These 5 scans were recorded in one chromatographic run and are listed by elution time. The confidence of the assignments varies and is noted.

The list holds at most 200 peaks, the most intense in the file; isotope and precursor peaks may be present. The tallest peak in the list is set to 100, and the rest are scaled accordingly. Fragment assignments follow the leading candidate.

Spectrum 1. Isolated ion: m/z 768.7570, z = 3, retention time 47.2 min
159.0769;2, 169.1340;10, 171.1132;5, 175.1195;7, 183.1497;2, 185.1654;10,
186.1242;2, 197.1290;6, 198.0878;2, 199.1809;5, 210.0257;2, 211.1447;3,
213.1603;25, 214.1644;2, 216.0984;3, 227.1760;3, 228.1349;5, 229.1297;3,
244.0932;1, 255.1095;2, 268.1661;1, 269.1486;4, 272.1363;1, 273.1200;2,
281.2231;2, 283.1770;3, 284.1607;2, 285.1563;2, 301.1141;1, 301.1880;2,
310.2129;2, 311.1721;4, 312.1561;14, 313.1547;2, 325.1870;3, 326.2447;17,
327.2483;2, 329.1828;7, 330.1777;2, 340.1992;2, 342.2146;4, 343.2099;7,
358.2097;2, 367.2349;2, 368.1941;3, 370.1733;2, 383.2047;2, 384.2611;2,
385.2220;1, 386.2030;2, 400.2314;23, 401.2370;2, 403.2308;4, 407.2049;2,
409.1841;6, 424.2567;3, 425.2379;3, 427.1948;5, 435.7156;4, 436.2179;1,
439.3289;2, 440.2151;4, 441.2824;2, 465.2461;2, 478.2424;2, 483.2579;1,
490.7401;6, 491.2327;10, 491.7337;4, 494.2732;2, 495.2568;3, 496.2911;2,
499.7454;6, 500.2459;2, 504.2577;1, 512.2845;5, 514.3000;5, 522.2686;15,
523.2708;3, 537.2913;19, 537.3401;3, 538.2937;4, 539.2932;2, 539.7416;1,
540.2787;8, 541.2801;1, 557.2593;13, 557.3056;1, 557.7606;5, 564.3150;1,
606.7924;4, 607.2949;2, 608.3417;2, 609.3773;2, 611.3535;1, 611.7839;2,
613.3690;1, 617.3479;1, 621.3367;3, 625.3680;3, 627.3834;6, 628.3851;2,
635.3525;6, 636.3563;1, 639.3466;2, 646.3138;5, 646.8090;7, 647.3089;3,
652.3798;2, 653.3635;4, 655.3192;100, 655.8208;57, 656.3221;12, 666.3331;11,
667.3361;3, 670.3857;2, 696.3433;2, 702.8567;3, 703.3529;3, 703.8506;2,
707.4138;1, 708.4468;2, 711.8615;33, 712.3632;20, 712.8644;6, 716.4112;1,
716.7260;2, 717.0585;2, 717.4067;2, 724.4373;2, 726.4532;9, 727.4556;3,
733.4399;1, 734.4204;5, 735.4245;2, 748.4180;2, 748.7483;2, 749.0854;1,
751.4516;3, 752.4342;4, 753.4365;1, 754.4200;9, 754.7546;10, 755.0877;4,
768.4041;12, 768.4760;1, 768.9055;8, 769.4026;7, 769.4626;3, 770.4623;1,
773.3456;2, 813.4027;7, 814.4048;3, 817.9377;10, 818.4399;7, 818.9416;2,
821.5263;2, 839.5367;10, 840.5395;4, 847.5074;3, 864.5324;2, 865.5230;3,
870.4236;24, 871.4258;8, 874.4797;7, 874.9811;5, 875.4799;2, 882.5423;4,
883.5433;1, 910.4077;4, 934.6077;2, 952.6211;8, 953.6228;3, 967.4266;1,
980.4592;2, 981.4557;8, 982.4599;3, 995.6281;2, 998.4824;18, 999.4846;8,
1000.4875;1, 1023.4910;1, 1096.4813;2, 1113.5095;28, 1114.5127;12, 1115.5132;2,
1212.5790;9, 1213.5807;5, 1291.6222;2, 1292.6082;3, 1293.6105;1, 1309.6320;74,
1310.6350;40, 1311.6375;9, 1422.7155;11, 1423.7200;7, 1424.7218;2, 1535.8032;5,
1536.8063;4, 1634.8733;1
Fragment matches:
y1 175.1195
y3 343.2099
y4 400.2314
y5 537.2913
y5²⁺ 269.1486
y6 666.3331
y7 813.4027
y7²⁺ 407.2049
y8 870.4236
y8²⁺ 435.7156
y9 998.4824
y9²⁺ 499.7454
y10 1113.5095
y10²⁺ 557.2593
y11 1212.5790
y11²⁺ 606.7924
y12 1309.6320
y12²⁺ 655.3192
y13 1422.7155
y13²⁺ 711.8615
y14 1535.8032
y15 1634.8733
y15²⁺ 817.9377
y16²⁺ 874.4797
b2 171.1132
b3 228.1349
b4 329.1828
b5 386.2030
b6 557.3056
b7 670.3857
b9 882.5423
b10 995.6281
y2-NH3 229.1297
y4-NH3 383.2047
y9-NH3 981.4557
y9-H2O²⁺ 490.7401
y9-NH3²⁺ 491.2327
y10-NH3 1096.4813
y12-H2O 1291.6222
y12-NH3 1292.6082
y12-H2O²⁺ 646.3138
y12-NH3²⁺ 646.8090
y13-H2O²⁺ 702.8567
y13-NH3²⁺ 703.3529
b4-H2O 311.1721
b5-H2O 368.1941
b6-NH3 540.2787
b7-H2O 652.3798
b7-NH3 653.3635
b8-H2O 751.4516
b8-NH3 752.4342
b9-H2O 864.5324
b9-NH3 865.5230
a4 301.1880
a5 358.2097
internal GT 159.0769
internal PV-CO 169.1340
internal LP-CO 183.1497
internal LV-CO 185.1654
internal PV 197.1290
internal GGT-H2O 198.0878
internal IL-CO 199.1809
internal LP 211.1447
internal LV 213.1603
internal GGT 216.0984
internal IL 227.1760
internal DQ 244.0932
internal GGTG 273.1200
internal DQG 301.1141
internal LPV 310.2129
internal PVD 312.1561
internal LVI 326.2447
internal TGK[Carbamyl] 330.1777
internal GK[Carbamyl]L 342.2146
internal K[Carbamyl]LV 384.2611
internal LPVD 425.2379
internal LVIL 439.3289
internal PVDQ 440.2151
internal GK[Carbamyl]LV 441.2824
internal LV 13C 214.1644
internal LVI 13C 327.2483
y4 13C 401.2370
y8²⁺ 13C 436.2179
y9-NH3²⁺ 13C 491.7337
y9²⁺ 13C 500.2459
y5 13C 538.2937
y5 13C2 539.2932
b6-NH3 13C 541.2801
y10²⁺ 13C 557.7606
y11²⁺ 13C 607.2949
y12-NH3²⁺ 13C 647.3089
y12²⁺ 13C 655.8208
y12²⁺ 13C2 656.3221
y6 13C 667.3361
y13-NH3²⁺ 13C 703.8506
y13²⁺ 13C 712.3632
y13²⁺ 13C2 712.8644
b8-NH3 13C 753.4365
y7 13C 814.4048
y15²⁺ 13C 818.4399
y15²⁺ 13C2 818.9416
y8 13C 871.4258
y16²⁺ 13C 874.9811
y16²⁺ 13C2 875.4799
b9 13C 883.5433
y9-NH3 13C 982.4599
y9 13C 999.4846
y9 13C2 1000.4875
y10 13C 1114.5127
y10 13C2 1115.5132
y11 13C 1213.5807
y12-NH3 13C 1293.6105
y12 13C 1310.6350
y12 13C2 1311.6375
y13 13C 1423.7200
y13 13C2 1424.7218
y14 13C 1536.8063
Interpretation: LGGTGK[Carbamyl]LVILPVDQGFEHGPAR
Est. probability: 90%

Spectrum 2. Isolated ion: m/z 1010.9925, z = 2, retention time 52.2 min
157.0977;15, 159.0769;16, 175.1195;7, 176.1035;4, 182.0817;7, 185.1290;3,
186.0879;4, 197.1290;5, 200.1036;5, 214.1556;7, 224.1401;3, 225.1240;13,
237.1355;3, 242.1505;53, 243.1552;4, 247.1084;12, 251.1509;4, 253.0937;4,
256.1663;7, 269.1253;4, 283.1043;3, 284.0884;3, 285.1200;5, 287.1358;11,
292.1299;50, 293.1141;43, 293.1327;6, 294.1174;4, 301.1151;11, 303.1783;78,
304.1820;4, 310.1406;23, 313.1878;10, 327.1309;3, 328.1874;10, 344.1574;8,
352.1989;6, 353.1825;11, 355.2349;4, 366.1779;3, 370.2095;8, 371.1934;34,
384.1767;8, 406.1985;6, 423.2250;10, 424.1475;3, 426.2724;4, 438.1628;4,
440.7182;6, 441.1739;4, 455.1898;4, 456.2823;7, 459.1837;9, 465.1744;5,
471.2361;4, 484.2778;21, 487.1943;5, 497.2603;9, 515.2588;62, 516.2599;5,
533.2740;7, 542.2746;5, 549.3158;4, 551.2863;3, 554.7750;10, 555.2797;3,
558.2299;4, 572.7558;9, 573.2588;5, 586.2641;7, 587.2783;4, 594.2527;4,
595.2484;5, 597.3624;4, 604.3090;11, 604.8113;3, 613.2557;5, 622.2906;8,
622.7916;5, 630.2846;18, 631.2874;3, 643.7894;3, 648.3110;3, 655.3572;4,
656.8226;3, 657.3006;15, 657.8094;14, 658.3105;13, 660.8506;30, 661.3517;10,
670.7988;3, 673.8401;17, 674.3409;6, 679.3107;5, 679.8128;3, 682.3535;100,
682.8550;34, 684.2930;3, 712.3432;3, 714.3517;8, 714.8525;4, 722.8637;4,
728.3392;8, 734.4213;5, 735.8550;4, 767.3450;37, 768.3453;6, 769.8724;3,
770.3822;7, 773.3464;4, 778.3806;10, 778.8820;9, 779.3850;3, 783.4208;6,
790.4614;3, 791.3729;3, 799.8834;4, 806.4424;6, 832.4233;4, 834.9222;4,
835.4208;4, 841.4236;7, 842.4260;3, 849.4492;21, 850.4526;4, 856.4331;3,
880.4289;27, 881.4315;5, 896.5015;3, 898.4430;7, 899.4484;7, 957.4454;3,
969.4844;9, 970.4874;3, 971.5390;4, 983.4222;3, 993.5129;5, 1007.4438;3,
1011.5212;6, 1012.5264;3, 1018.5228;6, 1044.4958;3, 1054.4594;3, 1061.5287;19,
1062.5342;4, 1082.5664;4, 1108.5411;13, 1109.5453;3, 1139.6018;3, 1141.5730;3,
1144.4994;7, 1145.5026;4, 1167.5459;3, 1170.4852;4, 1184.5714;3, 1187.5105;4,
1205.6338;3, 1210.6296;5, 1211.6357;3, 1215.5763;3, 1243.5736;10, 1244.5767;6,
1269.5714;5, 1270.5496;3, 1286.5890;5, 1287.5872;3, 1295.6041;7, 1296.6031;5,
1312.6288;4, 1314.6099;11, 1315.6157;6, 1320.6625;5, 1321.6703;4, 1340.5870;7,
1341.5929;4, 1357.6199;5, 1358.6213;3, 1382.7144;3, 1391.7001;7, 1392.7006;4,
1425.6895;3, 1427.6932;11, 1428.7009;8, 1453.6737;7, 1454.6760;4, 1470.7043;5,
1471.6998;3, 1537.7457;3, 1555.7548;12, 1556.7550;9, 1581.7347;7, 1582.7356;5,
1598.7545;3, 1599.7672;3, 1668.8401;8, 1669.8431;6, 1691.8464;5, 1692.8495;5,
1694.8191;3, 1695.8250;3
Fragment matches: -
Interpretation: unknown

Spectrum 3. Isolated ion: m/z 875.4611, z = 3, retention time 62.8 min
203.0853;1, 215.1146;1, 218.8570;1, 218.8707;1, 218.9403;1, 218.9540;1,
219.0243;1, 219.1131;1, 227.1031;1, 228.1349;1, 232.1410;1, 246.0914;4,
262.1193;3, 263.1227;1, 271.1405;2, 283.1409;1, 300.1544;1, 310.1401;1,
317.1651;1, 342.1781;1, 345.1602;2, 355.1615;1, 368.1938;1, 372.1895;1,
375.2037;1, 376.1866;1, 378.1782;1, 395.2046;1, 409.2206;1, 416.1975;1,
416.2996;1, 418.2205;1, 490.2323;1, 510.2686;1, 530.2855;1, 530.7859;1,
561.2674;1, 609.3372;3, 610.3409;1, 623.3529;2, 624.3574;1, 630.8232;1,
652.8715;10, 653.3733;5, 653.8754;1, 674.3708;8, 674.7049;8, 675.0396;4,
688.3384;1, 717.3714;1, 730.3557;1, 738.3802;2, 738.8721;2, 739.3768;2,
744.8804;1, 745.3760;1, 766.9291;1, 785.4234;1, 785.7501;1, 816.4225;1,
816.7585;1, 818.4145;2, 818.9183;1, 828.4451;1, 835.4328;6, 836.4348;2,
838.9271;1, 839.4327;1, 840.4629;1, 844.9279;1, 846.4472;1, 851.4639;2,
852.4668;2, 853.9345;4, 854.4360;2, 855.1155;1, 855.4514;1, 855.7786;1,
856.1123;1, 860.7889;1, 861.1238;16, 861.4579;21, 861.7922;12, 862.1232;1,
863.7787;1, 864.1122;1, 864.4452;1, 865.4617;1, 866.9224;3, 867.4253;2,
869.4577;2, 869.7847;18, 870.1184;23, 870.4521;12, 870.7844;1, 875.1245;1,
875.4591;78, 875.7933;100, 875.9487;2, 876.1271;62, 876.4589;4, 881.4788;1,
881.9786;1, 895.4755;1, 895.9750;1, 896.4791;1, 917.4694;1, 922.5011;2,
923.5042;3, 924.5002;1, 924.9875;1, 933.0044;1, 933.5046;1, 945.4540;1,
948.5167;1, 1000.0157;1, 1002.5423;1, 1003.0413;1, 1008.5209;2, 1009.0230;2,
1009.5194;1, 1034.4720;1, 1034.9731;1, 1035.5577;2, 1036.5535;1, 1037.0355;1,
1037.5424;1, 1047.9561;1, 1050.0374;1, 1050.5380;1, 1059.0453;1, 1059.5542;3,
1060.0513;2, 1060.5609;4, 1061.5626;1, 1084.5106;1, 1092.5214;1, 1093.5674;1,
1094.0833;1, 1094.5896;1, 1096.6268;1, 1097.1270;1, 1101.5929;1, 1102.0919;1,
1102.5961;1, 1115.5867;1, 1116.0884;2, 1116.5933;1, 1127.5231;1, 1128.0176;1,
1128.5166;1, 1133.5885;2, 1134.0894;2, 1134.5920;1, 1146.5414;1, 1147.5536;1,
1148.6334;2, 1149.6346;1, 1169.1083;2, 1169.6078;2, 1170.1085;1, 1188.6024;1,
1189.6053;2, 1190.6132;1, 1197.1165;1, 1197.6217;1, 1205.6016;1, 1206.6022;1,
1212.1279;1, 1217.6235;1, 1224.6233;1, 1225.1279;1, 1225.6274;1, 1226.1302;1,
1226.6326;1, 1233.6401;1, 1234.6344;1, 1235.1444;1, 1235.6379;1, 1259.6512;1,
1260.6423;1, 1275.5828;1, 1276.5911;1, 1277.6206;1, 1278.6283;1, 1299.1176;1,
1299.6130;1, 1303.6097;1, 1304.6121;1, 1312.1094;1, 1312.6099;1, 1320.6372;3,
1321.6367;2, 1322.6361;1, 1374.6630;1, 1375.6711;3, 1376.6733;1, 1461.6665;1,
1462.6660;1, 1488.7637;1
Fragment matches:
y2 232.1410
y3 395.2046
y5 609.3372
y6 738.3802
y7 835.4328
y7²⁺ 418.2205
y8 948.5167
y9 1035.5577
y10 1148.6334
y11²⁺ 652.8715
y13²⁺ 766.9291
y14²⁺ 840.4629
y16²⁺ 933.0044
b2 271.1405
b3 342.1781
b8 945.4540
b9 1092.5214
b10 1205.6016
b11 1320.6372
b12²⁺ 738.8721
b14²⁺ 838.9271
b15²⁺ 895.4755
b17²⁺ 1008.5209
b18²⁺ 1059.0453
b19²⁺ 1115.5867
b20²⁺ 1197.1165
b21²⁺ 1225.6274
y2-NH3 215.1146
y3-NH3 378.1782
y17-NH3²⁺ 1002.5423
y18-H2O²⁺ 1059.5542
y19-NH3²⁺ 1133.5885
y20-NH3²⁺ 1169.1083
b11-NH3 1303.6097
b12-NH3²⁺ 730.3557
b17-NH3²⁺ 1000.0157
b18-H2O²⁺ 1050.0374
b18-NH3²⁺ 1050.5380
precursor-H2O³⁺ 869.4577
precursor-NH3³⁺ 869.7847
precursor³⁺ 875.4591
internal AF 219.1131
internal PE 227.1031
internal FLD 376.1866
y5 13C 610.3409
y11²⁺ 13C 653.3733
y11²⁺ 13C2 653.8754
b12²⁺ 13C 739.3768
y7 13C 836.4348
b14²⁺ 13C 839.4327
precursor-NH3³⁺ 13C 870.1184
precursor-NH3³⁺ 13C2 870.4521
precursor-NH3³⁺ 13C3 870.7844
precursor³⁺ 13C 875.7933
precursor³⁺ 13C2 876.1271
precursor³⁺ 13C3 876.4589
b15²⁺ 13C 895.9750
b15²⁺ 13C2 896.4791
y16²⁺ 13C 933.5046
y17-NH3²⁺ 13C 1003.0413
b17²⁺ 13C 1009.0230
b17²⁺ 13C2 1009.5194
y9 13C 1036.5535
y18-H2O²⁺ 13C 1060.0513
y18-H2O²⁺ 13C2 1060.5609
b19²⁺ 13C 1116.0884
b19²⁺ 13C2 1116.5933
y19-NH3²⁺ 13C 1134.0894
y19-NH3²⁺ 13C2 1134.5920
y10 13C 1149.6346
y20-NH3²⁺ 13C 1169.6078
y20-NH3²⁺ 13C2 1170.1085
b20²⁺ 13C 1197.6217
b10 13C 1206.6022
b21²⁺ 13C 1226.1302
b21²⁺ 13C2 1226.6326
b11-NH3 13C 1304.6121
b11 13C 1321.6367
b11 13C2 1322.6361
Interpretation: [Carbamyl]-VQAFDRNAFLDRLSLPETIYGR
Est. probability: 70%

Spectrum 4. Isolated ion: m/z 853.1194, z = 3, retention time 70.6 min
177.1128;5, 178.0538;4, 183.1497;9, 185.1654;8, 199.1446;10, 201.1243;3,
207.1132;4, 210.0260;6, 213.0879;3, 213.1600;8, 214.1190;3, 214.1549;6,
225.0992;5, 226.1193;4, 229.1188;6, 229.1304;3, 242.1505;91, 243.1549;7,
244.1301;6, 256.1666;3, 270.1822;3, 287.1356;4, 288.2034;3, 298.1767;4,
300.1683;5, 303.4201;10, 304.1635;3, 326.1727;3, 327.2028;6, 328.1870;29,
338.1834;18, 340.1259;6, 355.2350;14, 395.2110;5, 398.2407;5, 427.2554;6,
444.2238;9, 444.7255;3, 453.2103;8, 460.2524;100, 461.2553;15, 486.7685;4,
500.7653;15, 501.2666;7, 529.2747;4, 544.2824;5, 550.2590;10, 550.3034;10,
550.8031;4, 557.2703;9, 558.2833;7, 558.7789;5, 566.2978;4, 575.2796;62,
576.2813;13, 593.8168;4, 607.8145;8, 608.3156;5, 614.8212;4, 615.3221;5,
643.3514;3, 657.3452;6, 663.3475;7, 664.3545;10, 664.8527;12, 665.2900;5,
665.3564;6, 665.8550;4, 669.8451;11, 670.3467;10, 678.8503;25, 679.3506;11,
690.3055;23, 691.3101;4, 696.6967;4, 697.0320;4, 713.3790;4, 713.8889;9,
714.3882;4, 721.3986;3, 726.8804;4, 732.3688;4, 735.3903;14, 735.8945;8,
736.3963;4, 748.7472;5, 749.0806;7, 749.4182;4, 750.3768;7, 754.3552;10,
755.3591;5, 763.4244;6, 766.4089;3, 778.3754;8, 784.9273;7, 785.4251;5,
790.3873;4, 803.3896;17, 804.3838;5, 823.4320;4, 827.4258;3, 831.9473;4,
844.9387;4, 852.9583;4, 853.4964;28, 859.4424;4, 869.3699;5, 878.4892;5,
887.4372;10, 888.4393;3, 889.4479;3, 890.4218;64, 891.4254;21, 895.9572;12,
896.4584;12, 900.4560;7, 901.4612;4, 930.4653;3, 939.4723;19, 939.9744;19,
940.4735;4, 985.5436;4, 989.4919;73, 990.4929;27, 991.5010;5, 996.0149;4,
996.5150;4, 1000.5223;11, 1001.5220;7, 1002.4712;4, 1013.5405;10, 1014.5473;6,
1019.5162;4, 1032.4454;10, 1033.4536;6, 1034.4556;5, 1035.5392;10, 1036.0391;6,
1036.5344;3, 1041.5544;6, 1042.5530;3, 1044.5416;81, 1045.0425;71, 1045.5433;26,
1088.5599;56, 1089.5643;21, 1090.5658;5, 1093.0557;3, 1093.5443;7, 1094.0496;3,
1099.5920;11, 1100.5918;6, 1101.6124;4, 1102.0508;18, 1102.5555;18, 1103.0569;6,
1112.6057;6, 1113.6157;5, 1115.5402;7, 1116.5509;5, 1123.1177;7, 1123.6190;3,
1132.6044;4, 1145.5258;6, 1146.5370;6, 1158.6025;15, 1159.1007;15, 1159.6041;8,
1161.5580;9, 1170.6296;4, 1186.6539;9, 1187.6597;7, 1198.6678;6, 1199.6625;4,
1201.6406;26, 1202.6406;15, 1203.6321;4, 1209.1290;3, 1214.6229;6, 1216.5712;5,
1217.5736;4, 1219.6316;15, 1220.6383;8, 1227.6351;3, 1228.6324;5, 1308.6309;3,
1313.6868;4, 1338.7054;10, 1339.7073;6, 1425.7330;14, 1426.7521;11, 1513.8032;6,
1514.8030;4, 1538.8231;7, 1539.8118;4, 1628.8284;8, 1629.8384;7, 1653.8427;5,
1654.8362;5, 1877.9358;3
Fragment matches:
y2 304.1635
y4 460.2524
y5 575.2796
y6 690.3055
y7 803.3896
y8 890.4218
y9 989.4919
y10 1088.5599
y11 1201.6406
y12 1338.7054
y13 1425.7330
y13²⁺ 713.3790
y14 1538.8231
y15 1653.8427
y15²⁺ 827.4258
y16²⁺ 895.9572
y17 1877.9358
y17²⁺ 939.4723
y18²⁺ 996.0149
y19²⁺ 1044.5416
y20²⁺ 1102.0508
y21²⁺ 1158.6025
b2 242.1505
b3 355.2350
b9 1019.5162
b10 1132.6044
b11 1219.6316
b12²⁺ 678.8503
b13²⁺ 735.3903
b14²⁺ 784.9273
y2-NH3 287.1356
y5-H2O 557.2703
y16-NH3²⁺ 887.4372
y17-H2O²⁺ 930.4653
y19-H2O²⁺ 1035.5392
y20-H2O²⁺ 1093.0557
y20-NH3²⁺ 1093.5443
a2 214.1549
internal VL-CO 185.1654
internal VV 199.1446
internal IS 201.1243
internal DP 213.0879
internal VL 213.1600
internal SH 225.0992
internal LD 229.1188
internal PIS 298.1767
internal LDP 326.1727
internal VLD 328.1870
internal ISH 338.1834
internal SHD 340.1259
internal ISHD 453.2103
internal PISHD 550.2590
internal PISHDI 663.3475
b2 13C 243.1549
y4 13C 461.2553
y5 13C 576.2813
b12²⁺ 13C 679.3506
y6 13C 691.3101
b13²⁺ 13C 735.8945
b13²⁺ 13C2 736.3963
b14²⁺ 13C 785.4251
y8 13C 891.4254
y16²⁺ 13C 896.4584
y17²⁺ 13C 939.9744
y17²⁺ 13C2 940.4735
y9 13C 990.4929
y9 13C2 991.5010
y18²⁺ 13C 996.5150
y19-H2O²⁺ 13C 1036.0391
y19-H2O²⁺ 13C2 1036.5344
y19²⁺ 13C 1045.0425
y19²⁺ 13C2 1045.5433
y10 13C 1089.5643
y10 13C2 1090.5658
y20-NH3²⁺ 13C 1094.0496
y20²⁺ 13C 1102.5555
y20²⁺ 13C2 1103.0569
y21²⁺ 13C 1159.1007
y21²⁺ 13C2 1159.6041
y11 13C 1202.6406
b11 13C 1220.6383
y12 13C 1339.7073
y15 13C 1654.8362
Interpretation: [Carbamyl]-VVLDPISHDISHLVVSLDDGVER
Est. probability: 75%

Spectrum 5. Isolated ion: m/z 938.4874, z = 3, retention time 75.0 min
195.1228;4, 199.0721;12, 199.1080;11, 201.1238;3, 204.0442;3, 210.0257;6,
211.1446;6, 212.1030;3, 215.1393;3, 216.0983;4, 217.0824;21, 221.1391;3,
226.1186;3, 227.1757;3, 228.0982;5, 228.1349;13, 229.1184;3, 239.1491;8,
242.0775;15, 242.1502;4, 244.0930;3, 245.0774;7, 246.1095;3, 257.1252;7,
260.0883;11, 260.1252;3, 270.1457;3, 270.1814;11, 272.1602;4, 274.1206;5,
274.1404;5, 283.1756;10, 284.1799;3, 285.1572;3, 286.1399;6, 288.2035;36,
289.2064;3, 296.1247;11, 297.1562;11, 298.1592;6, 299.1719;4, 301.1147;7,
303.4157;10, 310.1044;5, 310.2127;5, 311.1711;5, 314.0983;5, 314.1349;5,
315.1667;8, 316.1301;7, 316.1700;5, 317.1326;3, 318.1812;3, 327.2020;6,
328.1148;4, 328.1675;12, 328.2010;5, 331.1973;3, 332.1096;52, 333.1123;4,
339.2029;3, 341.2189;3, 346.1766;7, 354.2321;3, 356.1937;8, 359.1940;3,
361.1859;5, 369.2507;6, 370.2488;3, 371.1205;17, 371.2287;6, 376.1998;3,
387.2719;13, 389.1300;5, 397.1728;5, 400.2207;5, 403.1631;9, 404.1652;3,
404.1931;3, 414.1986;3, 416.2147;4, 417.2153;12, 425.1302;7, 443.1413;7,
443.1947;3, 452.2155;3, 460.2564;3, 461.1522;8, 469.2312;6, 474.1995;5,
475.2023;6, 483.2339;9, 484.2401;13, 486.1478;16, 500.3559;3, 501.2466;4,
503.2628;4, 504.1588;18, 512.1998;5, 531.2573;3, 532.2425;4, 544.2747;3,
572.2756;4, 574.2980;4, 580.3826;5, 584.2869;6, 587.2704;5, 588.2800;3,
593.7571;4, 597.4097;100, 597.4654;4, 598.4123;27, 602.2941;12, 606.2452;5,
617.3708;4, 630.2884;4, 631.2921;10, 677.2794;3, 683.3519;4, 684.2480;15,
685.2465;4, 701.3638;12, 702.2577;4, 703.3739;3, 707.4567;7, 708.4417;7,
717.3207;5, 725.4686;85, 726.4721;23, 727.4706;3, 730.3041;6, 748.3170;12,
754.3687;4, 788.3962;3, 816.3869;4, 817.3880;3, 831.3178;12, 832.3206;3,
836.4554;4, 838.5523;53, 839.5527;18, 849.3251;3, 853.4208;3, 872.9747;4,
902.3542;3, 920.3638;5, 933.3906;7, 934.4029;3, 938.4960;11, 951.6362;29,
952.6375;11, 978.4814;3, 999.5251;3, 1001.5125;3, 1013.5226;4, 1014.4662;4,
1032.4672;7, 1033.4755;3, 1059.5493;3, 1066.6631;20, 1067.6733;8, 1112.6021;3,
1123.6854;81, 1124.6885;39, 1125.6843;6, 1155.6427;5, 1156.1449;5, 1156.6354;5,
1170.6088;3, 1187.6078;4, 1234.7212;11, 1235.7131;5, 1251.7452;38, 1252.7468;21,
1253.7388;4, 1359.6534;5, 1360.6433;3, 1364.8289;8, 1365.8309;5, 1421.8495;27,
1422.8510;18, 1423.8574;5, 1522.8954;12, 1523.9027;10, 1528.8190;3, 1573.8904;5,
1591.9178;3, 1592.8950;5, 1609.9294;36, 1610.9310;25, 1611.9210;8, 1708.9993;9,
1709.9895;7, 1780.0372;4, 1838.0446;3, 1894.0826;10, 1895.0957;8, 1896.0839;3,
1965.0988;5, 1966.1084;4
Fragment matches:
y2 288.2035
y3 387.2719
y4 500.3559
y5 597.4097
y6 725.4686
y7 838.5523
y8 951.6362
y9 1066.6631
y10 1123.6854
y11 1251.7452
y12 1364.8289
y13 1421.8495
y14 1522.8954
y15 1609.9294
y16 1708.9993
y17 1780.0372
y19 1894.0826
y20 1965.0988
y23²⁺ 1155.6427
b2 260.0883
b3 389.1300
b4 504.1588
b6 702.2577
b7 849.3251
b8 920.3638
y3-NH3 370.2488
y5-NH3 580.3826
y6-NH3 708.4417
y11-NH3 1234.7212
y11-H2O²⁺ 617.3708
y15-H2O 1591.9178
y15-NH3 1592.8950
b2-H2O 242.0775
b3-H2O 371.1205
b4-H2O 486.1478
b6-H2O 684.2480
b7-H2O 831.3178
b8-H2O 902.3542
internal SE-H2O 199.0721
internal PT 199.1080
internal DL-CO 201.1238
internal PL 211.1446
internal SE 217.0824
internal QP 226.1186
internal LI 227.1757
internal STG-H2O 228.0982
internal GAV 228.1349
internal DL 229.1184
internal LQ 242.1502
internal ED 245.0774
internal STG 246.1095
internal AGGA 257.1252
internal TGL 272.1602
internal GGAV 285.1572
internal GDL 286.1399
internal DPT-H2O 296.1247
internal GLQ 299.1719
internal QGD 301.1147
internal PLV 310.2127
internal SED-H2O 314.0983
internal DPT 314.1349
internal GAVS 315.1667
internal PTF-H2O 328.1675
internal SED 332.1096
internal IQP 339.2029
internal PTF 346.1766
internal GLQG 356.1937
internal AVST 359.1940
internal TGLQ 400.2207
internal LQGD 414.1986
internal PTFA 417.2153
internal PTFAGG 531.2573
y2 13C 289.2064
internal SED 13C 333.1123
y5 13C 598.4123
b6-H2O 13C 685.2465
y6 13C 726.4721
y6 13C2 727.4706
b7-H2O 13C 832.3206
y7 13C 839.5527
y8 13C 952.6375
y9 13C 1067.6733
y10 13C 1124.6885
y10 13C2 1125.6843
y23²⁺ 13C 1156.1449
y11 13C 1252.7468
y12 13C 1365.8309
y13 13C 1422.8510
y13 13C2 1423.8574
y14 13C 1523.9027
y15 13C 1610.9310
y15 13C2 1611.9210
y16 13C 1709.9895
y19 13C 1895.0957
y19 13C2 1896.0839
y20 13C 1966.1084
Interpretation: [Carbamyl]-ESEDPTFAGGAVSTGLQGDLIQPLVIR
Est. probability: 85%

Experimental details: The sample comes from Candidatus Nitrospira inopinata. Proteins were digested with trypsin. Fragment spectra were generated by HCD and measured on Q Exactive HF.